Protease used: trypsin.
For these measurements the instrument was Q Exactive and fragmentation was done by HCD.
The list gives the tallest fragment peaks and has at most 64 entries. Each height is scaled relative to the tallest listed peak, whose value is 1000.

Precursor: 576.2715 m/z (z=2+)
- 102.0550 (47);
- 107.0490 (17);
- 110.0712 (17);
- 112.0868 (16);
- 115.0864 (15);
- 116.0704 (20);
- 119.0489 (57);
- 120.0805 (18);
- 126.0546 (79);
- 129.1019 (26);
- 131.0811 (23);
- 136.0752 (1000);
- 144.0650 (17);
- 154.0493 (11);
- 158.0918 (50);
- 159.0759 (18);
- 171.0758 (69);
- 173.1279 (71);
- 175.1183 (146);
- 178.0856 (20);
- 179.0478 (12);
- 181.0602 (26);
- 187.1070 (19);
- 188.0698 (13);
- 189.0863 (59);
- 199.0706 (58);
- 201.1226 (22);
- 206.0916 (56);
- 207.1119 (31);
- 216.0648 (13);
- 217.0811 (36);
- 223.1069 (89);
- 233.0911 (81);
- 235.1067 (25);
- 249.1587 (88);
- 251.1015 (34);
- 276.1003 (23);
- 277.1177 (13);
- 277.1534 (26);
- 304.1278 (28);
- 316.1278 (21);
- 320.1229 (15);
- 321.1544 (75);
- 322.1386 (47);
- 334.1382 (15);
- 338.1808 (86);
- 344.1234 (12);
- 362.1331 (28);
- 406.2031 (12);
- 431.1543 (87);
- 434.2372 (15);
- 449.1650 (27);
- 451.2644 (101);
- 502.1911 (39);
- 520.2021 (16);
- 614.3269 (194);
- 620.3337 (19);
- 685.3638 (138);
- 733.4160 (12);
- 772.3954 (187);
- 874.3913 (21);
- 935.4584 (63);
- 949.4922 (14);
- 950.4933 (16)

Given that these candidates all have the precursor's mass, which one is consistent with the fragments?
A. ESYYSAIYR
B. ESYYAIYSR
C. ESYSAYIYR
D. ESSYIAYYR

The answer is C, ESYSAYIYR.

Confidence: firm, 99%
Fragment annotation:
m/z 102.0550: a1
m/z 112.0868: imm. R-NH3
m/z 131.0811: internal SA-CO
m/z 136.0752: imm. Y
m/z 158.0918: y1-NH3
m/z 159.0759: internal SA
m/z 175.1183: y1
m/z 189.0863: a2
m/z 199.0706: b2-H2O
m/z 207.1119: internal AY-CO
m/z 217.0811: b2
m/z 223.1069: internal SY-CO
m/z 233.0911: internal SY-H2O
m/z 235.1067: internal AY
m/z 249.1587: internal YI-CO
m/z 251.1015: internal SY
m/z 277.1534: internal YI
m/z 304.1278: internal YSA-H2O
m/z 321.1544: y2-NH3
m/z 322.1386: internal YSA
m/z 338.1808: y2
m/z 362.1331: b3-H2O
m/z 434.2372: y3-NH3
m/z 449.1650: b4-H2O
m/z 451.2644: y3
m/z 520.2021: b5-H2O
m/z 614.3269: y4
m/z 685.3638: y5
m/z 772.3954: y6
m/z 935.4584: y7
Probable second peptide in the scan: SLSELTLSSGR [z=2] - b2 201.1226, y4 406.2031, y6 620.3337, y7 733.4160, y9 949.4922